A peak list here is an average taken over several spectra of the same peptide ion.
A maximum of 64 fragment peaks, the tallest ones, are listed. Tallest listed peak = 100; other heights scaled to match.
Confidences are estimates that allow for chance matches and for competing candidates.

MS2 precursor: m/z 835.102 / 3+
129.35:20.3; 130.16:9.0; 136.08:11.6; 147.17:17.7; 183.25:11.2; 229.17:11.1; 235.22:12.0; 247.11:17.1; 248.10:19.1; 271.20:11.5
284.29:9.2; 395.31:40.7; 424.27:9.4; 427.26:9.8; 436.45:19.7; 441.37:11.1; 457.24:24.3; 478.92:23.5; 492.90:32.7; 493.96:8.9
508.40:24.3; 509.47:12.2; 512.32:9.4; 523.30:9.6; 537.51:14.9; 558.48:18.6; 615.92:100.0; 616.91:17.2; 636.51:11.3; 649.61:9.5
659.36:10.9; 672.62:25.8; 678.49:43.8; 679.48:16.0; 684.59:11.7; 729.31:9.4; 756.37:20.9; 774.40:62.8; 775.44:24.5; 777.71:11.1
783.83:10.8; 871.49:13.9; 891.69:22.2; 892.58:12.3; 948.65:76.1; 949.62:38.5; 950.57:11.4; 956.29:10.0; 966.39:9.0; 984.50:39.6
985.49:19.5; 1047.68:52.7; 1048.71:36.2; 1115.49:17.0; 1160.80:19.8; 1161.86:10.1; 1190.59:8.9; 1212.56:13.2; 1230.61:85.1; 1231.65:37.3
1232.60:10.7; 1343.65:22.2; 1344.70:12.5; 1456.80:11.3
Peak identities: y1 +K (147.17), y2 +T (248.10), y3 +F (395.31), y4 +I (508.40), y6 +GL (678.49), y7 +V (777.71), y8 +N (891.69), y9 +G (948.65), y10 +V (1047.68), y11 +L (1160.80), b5 (512.32), b6 +F (659.36), b7 +D (774.40), b8 +P (871.49), b8²⁺ (436.45), b9 +L (984.50), b9²⁺ (492.90), b10 +M (1115.49), b10²⁺ (558.48), b11 +D (1230.61), b11²⁺ (615.92), b12 +L (1343.65), b12²⁺ (672.62), b13 +L (1456.80), b13²⁺ (729.31), b7-H2O (756.37), b11-H2O (1212.56), y6 iso1 (679.48), b7 iso1 (775.44), y8 iso1 (892.58), y9 iso1 (949.62), b9 iso1 (985.49), y10 iso1 (1048.71), y11 iso1 (1161.86), b11 iso1 (1231.65), b12 iso1 (1344.70)
Candidate: TGN(+0.98)HTFDPLMDLLVGNVGLIFTK, 99%
Source protein: Large ribosomal subunit protein uL10 (RP-P0, O24573) | Protein positions: 73-95 | Organism: Zea mays

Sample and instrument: Species sampled: Zea mays. Tandem mass spectra were obtained by HCD. Fragment m/z values are accurate only to about 0.5.